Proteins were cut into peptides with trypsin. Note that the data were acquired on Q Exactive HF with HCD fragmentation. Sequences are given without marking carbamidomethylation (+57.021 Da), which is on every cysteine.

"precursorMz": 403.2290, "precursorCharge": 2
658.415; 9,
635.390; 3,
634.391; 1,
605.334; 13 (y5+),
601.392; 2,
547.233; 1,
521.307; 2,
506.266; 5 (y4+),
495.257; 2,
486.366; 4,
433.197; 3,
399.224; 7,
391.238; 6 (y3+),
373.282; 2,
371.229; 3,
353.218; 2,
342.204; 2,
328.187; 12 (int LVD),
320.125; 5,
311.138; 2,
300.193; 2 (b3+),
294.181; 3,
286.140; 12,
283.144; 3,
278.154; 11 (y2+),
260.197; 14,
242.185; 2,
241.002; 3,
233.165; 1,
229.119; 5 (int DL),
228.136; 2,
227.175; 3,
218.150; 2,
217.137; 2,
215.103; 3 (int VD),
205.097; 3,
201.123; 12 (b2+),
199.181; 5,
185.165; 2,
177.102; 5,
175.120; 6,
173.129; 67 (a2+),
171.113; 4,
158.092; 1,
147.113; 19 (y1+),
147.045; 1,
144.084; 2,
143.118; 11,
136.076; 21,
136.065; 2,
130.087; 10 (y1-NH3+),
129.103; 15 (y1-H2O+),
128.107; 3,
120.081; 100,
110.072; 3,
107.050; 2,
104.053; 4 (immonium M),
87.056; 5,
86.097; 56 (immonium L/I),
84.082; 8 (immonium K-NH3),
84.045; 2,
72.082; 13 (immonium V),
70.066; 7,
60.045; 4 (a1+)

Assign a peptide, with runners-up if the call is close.
SLVDLMK [0.95]
Probably co-isolated: FGDLILK [z=2] - b2+ 205.10, y2+ 260.20, b3+ 320.13, y3+ 373.28, y4+ 486.37, y5+ 601.39, y6+ 658.42